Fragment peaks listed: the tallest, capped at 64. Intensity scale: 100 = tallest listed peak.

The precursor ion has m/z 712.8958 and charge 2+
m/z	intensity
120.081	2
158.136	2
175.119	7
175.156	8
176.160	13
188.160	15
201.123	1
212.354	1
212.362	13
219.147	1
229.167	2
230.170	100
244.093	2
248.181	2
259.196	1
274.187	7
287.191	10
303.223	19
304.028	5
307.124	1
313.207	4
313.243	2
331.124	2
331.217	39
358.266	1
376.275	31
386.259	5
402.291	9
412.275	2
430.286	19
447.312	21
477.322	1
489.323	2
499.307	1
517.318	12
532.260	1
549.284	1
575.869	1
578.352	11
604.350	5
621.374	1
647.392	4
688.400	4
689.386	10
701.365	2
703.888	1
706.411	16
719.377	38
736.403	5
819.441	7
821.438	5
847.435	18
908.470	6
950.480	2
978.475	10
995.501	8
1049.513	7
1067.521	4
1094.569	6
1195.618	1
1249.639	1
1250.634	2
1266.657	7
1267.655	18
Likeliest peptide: (+229.16)-TVSSDQMAK(+229.16) (confidence 99%)
Modified residues: a TMT 6/10/11-plex tag on the N-terminus and a TMT 6/10/11-plex tag on K9
Chemical formula: C54[13C]8H107N13[15N]2O20S
Cleavages seen: 8 of 8
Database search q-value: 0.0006
Observed mass: 1423.777 Da
Peptide ends: one end was not made by the enzyme
Stretches of unproven order: none
Peak identities: intact tag 230.170, int DQ 244.093, a1+ 303.223, int SDQ 331.124, b1+ 331.217, y1-H2O+ 358.266, y1+ 376.275, a2+ 402.291, b2-H2O+ 412.275, b2+ 430.286, y2+ 447.312, a3+ 489.323, b3-H2O+ 499.307, b3+ 517.318, y3+ 578.352, b4+ 604.350, y4-H2O+ 688.400, y4-NH3+ 689.386, b5-H2O+ 701.365, p-H2O++ 703.888, y4+ 706.411, b5+ 719.377, a6+ 819.441, y5+ 821.438, b6+ 847.435, y6+ 908.470, a7+ 950.480, b7+ 978.475, y7+ 995.501, b8+ 1049.513, y8+ 1094.569

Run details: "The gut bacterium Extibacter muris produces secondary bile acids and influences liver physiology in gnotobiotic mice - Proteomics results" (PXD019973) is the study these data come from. Species: Mus musculus. Recorded for this sample: material: liver. Proteolytic enzyme: trypsin. These spectra were measured on Q Exactive HF.